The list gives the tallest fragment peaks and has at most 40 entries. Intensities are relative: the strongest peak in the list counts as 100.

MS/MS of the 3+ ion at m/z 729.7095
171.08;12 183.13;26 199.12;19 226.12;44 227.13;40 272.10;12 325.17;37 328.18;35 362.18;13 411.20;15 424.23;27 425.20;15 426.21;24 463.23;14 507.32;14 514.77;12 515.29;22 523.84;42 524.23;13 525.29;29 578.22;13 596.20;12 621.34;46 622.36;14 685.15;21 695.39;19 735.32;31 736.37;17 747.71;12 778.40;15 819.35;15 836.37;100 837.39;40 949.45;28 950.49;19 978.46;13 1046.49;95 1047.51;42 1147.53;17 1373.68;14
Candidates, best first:
#1 STTPQVVTPETPITNGTTSQK | 0.99
Mods: none; Intensity explained: 62%; Bond coverage: 10 of 20; Observed mass: 2186.107 Da; Residues whose order the peaks leave open: S1-Q5, V6-T8, P9-E10, G16-T17, S19-K21
Peak annotations: {"836.37": "y8", "1046.49": "y10", "621.34": "y6", "1047.51": "y10 M+1", "523.84": "y10++", "837.39": "y8 M+1", "735.32": "y7", "949.45": "y9", "515.29": "b5", "950.49": "y9 M+1", "695.39": "b7-H2O", "1147.53": "y11", "736.37": "y7 M+1", "778.40": "y15-H2O++", "819.35": "y8-NH3", "622.36": "y6 M+1", "1373.68": "y13", "463.23": "y4", "362.18": "y3", "171.08": "b2-H2O", "596.20": "b6-H2O", "272.10": "b3-H2O", "514.77": "y10-H2O++"}

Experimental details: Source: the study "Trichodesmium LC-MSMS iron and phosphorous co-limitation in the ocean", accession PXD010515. The sample was sourced from Trichodesmium erythraeum IMS101. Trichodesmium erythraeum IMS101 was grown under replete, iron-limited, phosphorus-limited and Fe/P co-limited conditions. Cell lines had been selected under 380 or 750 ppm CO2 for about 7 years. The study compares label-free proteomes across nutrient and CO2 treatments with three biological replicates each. Sample details: strain: IMS101. Protease for the digest: trypsin. The peptides were measured on Orbitrap Fusion. Expect fragment mass errors of up to 0.5 m/z.